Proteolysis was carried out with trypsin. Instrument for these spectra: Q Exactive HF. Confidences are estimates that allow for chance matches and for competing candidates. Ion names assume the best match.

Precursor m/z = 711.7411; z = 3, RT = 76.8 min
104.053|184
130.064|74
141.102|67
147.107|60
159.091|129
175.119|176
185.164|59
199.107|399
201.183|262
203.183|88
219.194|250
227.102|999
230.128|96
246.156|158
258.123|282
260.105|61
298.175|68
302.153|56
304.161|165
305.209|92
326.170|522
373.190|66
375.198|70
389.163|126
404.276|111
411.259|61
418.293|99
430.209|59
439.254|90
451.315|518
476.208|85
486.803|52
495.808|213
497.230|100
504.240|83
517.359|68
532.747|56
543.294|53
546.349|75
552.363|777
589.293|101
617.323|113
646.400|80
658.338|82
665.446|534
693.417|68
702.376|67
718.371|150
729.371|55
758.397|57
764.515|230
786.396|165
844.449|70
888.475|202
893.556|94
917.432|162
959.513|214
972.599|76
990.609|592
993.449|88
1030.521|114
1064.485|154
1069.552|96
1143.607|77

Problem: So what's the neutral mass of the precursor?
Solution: 2132.201 Da, calculated as (m/z − 1.00728) × 3.

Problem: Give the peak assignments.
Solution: 451.32 (y1), 552.36 (y2), 665.45 (y3), 764.52 (y4), 893.56 (y5), 990.61 (y6), 495.81 (y6++), 258.12 (b2), 389.16 (b3), 658.34 (b6), 729.37 (b7), 786.40 (b8), 917.43 (b9), 1030.52 (b10), 1143.61 (b11), 972.60 (y6-H2O), 486.80 (y6-H2O++), 230.13 (a2), 758.40 (a8), 199.11 (int PE-CO), 227.10 (int PE), 260.11 (int AGM), 302.15 (int MLG), 326.17 (int PEV), 373.19 (int AMLG), 439.25 (int IPEV), 104.05 (immonium M), 159.09 (immonium W), 305.21 (cleaved tag)

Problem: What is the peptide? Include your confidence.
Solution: WAMLGVAGMLIPEVLTK(+304.21) (secure, 99%)

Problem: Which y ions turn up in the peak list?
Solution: y1, y2, y3, y4, y5 and y6.

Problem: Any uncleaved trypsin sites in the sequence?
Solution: None were missed.

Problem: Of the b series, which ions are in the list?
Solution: b2, b3, b6, b7, b8, b9, b10 and b11.